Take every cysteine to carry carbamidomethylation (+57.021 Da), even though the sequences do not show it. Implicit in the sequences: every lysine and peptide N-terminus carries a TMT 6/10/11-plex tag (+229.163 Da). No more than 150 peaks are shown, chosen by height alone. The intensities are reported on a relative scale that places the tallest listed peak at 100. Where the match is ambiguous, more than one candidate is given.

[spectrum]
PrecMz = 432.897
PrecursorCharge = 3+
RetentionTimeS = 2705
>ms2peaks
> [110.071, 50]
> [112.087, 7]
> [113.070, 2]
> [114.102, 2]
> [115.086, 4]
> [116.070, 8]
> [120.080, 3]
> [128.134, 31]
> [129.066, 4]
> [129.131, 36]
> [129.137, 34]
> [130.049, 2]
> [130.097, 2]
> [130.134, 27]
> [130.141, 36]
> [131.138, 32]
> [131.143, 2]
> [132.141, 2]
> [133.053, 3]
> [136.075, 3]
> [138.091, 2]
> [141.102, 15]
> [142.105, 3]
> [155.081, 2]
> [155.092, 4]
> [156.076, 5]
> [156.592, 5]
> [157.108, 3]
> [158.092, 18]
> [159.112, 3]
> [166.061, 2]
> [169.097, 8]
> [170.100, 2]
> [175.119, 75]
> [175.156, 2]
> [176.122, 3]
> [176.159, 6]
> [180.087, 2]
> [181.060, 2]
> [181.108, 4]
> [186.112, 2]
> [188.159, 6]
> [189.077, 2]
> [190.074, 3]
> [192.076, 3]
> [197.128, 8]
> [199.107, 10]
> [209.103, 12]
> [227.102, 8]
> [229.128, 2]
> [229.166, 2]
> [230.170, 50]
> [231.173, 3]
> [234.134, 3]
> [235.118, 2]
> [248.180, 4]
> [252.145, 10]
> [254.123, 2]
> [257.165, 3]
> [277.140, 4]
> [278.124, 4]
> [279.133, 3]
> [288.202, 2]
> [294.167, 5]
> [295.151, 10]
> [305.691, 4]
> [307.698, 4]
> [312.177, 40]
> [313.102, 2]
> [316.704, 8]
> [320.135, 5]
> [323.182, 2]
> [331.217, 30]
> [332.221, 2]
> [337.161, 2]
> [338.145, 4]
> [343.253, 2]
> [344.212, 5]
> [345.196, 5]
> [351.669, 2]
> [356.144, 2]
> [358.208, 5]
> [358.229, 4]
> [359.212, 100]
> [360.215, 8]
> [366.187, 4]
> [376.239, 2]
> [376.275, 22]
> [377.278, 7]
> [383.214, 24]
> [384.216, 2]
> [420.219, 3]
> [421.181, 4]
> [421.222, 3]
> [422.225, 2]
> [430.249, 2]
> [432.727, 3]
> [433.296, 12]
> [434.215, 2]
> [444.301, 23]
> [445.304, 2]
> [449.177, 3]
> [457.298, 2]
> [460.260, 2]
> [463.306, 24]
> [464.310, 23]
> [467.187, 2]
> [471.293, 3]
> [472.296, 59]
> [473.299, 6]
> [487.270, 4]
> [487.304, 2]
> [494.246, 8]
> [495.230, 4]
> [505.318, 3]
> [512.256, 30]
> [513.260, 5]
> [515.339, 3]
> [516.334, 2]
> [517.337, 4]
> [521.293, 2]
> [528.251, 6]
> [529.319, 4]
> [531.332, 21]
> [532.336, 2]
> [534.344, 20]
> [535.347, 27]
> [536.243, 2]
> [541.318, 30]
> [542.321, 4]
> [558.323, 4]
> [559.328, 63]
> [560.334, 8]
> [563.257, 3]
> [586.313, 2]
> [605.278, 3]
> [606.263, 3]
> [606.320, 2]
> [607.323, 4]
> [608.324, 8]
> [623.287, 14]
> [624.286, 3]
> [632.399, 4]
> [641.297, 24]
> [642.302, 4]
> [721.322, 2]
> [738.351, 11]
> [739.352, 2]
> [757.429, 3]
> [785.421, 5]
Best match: ELSPEEAHR
Match probability: 0.99
Modified residues: only the fixed ones; Calculated monoisotopic mass: 1295.6673 Da; Matched intensity: 70%; Bonds covered: 8 of 8; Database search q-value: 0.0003; Protein match: Periplakin (PPL, O60437); Taxon: Homo sapiens; Neutral mass: 1295.669 Da; Order taken from the database: none
Ion assignments:
y1	175.119
y2	312.177
y2++	156.592
y3	383.214
y4	512.256
y5	641.297
y6	738.351
b1	359.212
b2	472.296
b3	559.328
b5	785.421
y1-H2O	157.108
y1-NH3	158.092
y2-H2O	294.167
y2-NH3	295.151
y3-NH3	366.187
y4-H2O	494.246
y4-NH3	495.230
y5-H2O	623.287
y6-NH3	721.322
b3-H2O	541.318
a1	331.217
a2	444.301
a3	531.332
a5	757.429
int AH-CO	181.108
int PE-CO	199.107
int AH	209.103
int PE	227.102
int EAH-H2O	320.135
int EAH	338.145
int PEE	356.144
int EEAH	467.187
H immonium	110.071
R-NH3 immonium	112.087
whole tag	230.170
reporter ion	128.134
reporter ion	129.131
reporter ion	129.137
reporter ion	130.134
reporter ion	130.141
reporter ion	131.138
reporter ion	131.143
reporter ion isotope	132.141
y1 isotope	176.122
whole tag isotope	231.173
a1 isotope	332.221
b1 isotope	360.215
y3 isotope	384.216
a2 isotope	445.304
b2 isotope	473.299
y4 isotope	513.260
a3 isotope	532.336
b3-H2O isotope	542.321
b3 isotope	560.334
y5-H2O isotope	624.286
y5 isotope	642.302
y6 isotope	739.352

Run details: The sample comes from Homo sapiens. Conditions of this sample: strain: KKU-213; material: biliary tract cancer cells; extract: whole proteome. The digest was prepared with trypsin. Measurements were performed with Q Exactive as the instrument.